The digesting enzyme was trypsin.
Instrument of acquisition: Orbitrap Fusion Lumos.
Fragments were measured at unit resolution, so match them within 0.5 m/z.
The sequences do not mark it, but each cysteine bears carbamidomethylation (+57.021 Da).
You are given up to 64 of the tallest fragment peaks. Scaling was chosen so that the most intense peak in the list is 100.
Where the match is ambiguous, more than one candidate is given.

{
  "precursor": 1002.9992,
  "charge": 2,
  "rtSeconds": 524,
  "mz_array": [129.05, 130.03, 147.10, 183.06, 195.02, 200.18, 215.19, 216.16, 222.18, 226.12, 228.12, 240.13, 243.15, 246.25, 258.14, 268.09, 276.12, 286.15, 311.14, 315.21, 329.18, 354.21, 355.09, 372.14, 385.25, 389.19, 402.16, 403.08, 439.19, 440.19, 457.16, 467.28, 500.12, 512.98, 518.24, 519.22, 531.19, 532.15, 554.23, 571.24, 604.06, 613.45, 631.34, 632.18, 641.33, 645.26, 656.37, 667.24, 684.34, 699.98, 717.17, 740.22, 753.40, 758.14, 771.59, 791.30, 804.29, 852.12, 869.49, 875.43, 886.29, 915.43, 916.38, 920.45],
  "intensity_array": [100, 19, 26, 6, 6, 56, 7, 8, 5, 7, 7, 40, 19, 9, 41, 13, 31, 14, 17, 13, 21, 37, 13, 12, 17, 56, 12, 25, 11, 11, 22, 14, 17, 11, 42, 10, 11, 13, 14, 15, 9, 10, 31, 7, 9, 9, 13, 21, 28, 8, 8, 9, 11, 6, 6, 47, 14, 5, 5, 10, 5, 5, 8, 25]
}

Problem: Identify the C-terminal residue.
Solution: Lysine, K.

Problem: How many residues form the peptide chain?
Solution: Residues: 17.

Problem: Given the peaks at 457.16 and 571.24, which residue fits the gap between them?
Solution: The gap equals 114.08 and corresponds to asparagine (N), which has a residue mass of 114.04.

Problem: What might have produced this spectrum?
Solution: AKEQNLSSQVECLELEK - 99%

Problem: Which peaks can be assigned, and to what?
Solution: 147.10 y1 +K; 276.12 y2 +E; 389.19 y3 +L; 518.24 y4 +E; 631.34 y5 +L; 791.30 y6 +C; 920.45 y7 +E; 200.18 b2 +AK; 329.18 b3 +E; 457.16 b4 +Q; 571.24 b5 +N; 684.34 b6 +L; 129.05 y1-H2O; 258.14 y2-H2O; 372.14 y3-NH3; 183.06 b2-NH3; 311.14 b3-H2O; 439.19 b4-H2O; 440.19 b4-NH3; 554.23 b5-NH3; 667.24 b6-NH3; 753.40 b7-H2O; 656.37 a6; 519.22 y4 M+1; 632.18 y5 M+1